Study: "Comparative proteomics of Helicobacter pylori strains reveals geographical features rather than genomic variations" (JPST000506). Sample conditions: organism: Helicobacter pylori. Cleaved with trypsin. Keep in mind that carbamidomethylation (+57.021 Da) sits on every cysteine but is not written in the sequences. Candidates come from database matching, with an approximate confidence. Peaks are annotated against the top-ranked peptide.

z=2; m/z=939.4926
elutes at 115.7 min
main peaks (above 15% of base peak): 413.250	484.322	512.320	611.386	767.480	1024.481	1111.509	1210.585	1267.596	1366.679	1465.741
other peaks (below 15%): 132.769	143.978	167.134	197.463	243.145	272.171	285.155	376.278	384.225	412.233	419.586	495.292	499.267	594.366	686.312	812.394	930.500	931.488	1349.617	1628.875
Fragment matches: 412.23 y3 +HQK, 499.27 y4 +S, 812.39 y7 +NAQ, 1024.48 y9 +PD, 1111.51 y10 +S, 1210.59 y11 +V, 1267.60 y12 +G, 1366.68 y13 +V, 1465.74 y14 +V, 243.15 b2 +KN, 413.25 b4 +AV, 512.32 b5 +V, 611.39 b6 +V, 767.48 b8 +GV, 495.29 b5-NH3, 594.37 b6-NH3, 484.32 a5, 930.50 parent-H2O 2+, 285.16 internal-NAV, 384.23 internal-NAVV
Plausible peptides:
- KNAVVVGVSPDNAQSHQK, probability 99%
Modifications: none
Calculated mass: 1876.9755 Da
Intensity explained: 86%
Bonds covered: 10 of 17
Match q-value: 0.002
Measured neutral mass: 1876.971 Da
Order taken from the database: K1-N2, A3-V4, P10-D11, N12-Q14, H16-K18